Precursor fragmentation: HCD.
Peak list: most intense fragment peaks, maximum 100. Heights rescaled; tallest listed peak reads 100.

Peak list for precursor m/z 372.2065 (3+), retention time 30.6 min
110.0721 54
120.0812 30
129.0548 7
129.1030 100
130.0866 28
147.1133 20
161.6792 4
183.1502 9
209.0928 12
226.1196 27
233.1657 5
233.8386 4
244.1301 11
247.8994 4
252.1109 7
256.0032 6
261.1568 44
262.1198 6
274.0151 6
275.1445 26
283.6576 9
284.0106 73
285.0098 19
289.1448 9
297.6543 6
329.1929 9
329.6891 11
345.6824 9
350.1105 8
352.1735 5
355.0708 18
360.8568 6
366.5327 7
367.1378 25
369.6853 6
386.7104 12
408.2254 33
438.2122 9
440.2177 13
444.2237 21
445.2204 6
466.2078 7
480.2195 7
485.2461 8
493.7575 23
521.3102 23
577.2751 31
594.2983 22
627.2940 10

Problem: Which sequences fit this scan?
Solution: KVDNHLFNK, probability 99%

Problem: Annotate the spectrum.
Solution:
m/z 110.0721: immonium H
m/z 120.0812: immonium F
m/z 129.1030: y1-18
m/z 130.0866: y1-17
m/z 147.1133: y1
m/z 244.1301: y2-17
m/z 252.1109: int(NH)
m/z 261.1568: y2
m/z 262.1198: int(FN)
m/z 289.1448: b5-17^2+
m/z 297.6543: b5^2+
m/z 329.6891: y5^2+
m/z 345.6824: b6-17^2+
m/z 366.5327: parent-17^3+
m/z 367.1378: int(DNH)
m/z 386.7104: y6^2+
m/z 408.2254: y3
m/z 440.2177: b4-17
m/z 444.2237: y7^2+
m/z 466.2078: int(VDNH)
m/z 480.2195: int(DNHL)
m/z 485.2461: y8-17^2+
m/z 493.7575: y8^2+
m/z 521.3102: y4
m/z 577.2751: b5-17
m/z 594.2983: b5

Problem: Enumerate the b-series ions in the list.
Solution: b5.

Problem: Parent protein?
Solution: Phosphatidylinositol 5-phosphate 4-kinase type-2 alpha (PIP4K2A, P48426), residues 73 to 81 (other genes whose proteins hold it: 1).

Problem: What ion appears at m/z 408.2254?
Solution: The m/z 408.2254 peak is y3, meaning the last 3 residues (FNK), charge 1+.